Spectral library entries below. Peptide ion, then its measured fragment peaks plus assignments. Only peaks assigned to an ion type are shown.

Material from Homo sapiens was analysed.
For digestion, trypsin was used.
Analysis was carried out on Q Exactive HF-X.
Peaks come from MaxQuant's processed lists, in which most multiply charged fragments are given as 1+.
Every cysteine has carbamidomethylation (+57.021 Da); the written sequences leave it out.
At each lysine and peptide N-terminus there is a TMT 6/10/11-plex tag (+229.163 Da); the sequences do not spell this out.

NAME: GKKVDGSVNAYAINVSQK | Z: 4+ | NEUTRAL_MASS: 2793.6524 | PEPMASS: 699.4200
mass	Abundance	Ion
136.076	22	imm Y
186.124	5	int(VN-CO)
214.119	2	int(VN)
228.135	4	int(IN)
230.171	17	cleaved tag
376.277	19	y(1)+
486.981	2	b(8)+++
487.309	4	y(2)-NH3+
504.336	11	y(2)+
591.368	38	y(3)+
690.437	8	y(4)+
804.480	11	y(5)+
1215.806	32	b(5)+
1331.865	3	a(7)+
1359.860	7	b(7)+
1430.933	9	a(8)+
1458.930	7	b(8)+
1544.975	7	a(9)+
1572.972	79	b(9)+
1616.015	18	a(10)+
1644.009	100	b(10)+
1779.078	20	a(11)+
1790.050	3	b(11)-NH3+
1807.073	44	b(11)+
1850.116	3	a(12)+
1861.085	2	b(12)-NH3+
1878.110	39	b(12)+
1991.195	2	b(13)+
2105.239	3	b(14)+
Conf.: 99%

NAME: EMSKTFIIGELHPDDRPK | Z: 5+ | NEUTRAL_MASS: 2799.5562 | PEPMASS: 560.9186
mass	Abundance	Ion
102.055	4	imm E
110.072	58	imm H
120.081	22	imm F
223.156	4	int(LH-CO)
230.171	24	cleaved tag
251.151	7	int(LH)
359.214	6	b(1)+
376.277	12	y(1)+
437.216	3	int(GELH)
473.330	19	y(2)+
629.431	27	y(3)+
744.458	57	y(4)+
859.486	6	y(5)+
934.546	22	b(4)+
939.512	7	y(6)-NH3+
956.539	100	y(6)+
1007.598	10	a(5)+
1017.583	13	b(5)-H2O+
1035.594	46	b(5)+
1093.598	24	y(7)+
1154.667	33	a(6)+
1164.652	5	b(6)-H2O+
1182.662	78	b(6)+
1206.682	7	y(8)+
1267.752	18	a(7)+
1295.747	50	b(7)+
1392.747	26	y(10)+
1408.831	15	b(8)+
1465.853	25	b(9)+
1505.833	10	y(11)+
1566.901	12	a(10)+
1594.897	42	b(10)+
1707.981	5	b(11)+
Conf.: 99%